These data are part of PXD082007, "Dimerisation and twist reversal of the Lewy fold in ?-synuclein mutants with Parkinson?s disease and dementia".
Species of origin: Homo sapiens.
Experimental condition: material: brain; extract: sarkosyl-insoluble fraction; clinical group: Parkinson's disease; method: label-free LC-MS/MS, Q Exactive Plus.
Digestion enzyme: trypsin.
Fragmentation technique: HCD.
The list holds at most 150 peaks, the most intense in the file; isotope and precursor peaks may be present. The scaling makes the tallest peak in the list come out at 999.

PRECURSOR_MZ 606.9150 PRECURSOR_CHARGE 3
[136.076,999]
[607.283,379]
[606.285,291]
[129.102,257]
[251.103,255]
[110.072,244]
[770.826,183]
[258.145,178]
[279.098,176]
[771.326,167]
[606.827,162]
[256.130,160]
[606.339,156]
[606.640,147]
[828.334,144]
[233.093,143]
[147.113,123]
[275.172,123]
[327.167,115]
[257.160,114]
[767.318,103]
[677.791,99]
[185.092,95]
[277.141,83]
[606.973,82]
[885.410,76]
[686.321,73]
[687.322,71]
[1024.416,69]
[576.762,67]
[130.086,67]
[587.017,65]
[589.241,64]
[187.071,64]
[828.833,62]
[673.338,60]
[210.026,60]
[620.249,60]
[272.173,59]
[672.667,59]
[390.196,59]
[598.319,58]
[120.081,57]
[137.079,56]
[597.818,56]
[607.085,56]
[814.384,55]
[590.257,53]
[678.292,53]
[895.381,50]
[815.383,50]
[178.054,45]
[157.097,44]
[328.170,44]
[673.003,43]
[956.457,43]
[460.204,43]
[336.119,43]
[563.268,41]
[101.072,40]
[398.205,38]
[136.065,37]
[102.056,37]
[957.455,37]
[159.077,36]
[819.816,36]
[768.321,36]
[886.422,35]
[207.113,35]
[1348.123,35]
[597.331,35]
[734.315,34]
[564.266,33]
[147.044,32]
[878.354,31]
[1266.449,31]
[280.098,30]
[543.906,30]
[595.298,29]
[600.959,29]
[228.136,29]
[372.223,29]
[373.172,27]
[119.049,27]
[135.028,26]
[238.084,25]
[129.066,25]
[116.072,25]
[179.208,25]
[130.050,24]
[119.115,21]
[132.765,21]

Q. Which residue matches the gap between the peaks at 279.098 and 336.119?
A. The spacing of 57.021 matches glycine (G), whose residue mass is 57.021.

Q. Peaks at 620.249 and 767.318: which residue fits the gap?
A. With a residue mass of 147.068, phenylalanine (F) matches the gap of 147.069.

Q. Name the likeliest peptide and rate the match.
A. YDGESDKEQFDDDQK
Posterior probability: 99%

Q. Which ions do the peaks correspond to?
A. 147.113 -> y1 +K, 275.172 -> y2 +Q, 390.196 -> y3 +D, 620.249 -> y5 +DD, 767.318 -> y6 +F, 895.381 -> y7 +Q, 1024.416 -> y8 +E, 576.762 -> y9++ +K, 677.791 -> y11++ +SD, 770.826 -> y13++ +GE, 828.334 -> y14++ +D, 279.098 -> b2 +YD, 336.119 -> b3 +G, 129.102 -> y1-H2O, 130.086 -> y1-NH3, 257.160 -> y2-H2O, 258.145 -> y2-NH3, 373.172 -> y3-NH3, 878.354 -> y7-NH3, 819.816 -> y14-NH3++, 251.103 -> a2, 159.077 -> internal-GE-CO, 187.071 -> internal-GE, 460.204 -> internal-ESDK, 101.072 -> imm(Q), 102.056 -> imm(E), 120.081 -> imm(F), 136.076 -> imm(Y), 137.079 -> imm(Y) isotope, 678.292 -> y11++ isotope, 768.321 -> y6 isotope, 771.326 -> y13++ isotope, 828.833 -> y14++ isotope

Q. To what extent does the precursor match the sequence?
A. Expected m/z 606.9149; deviation +0.2 ppm.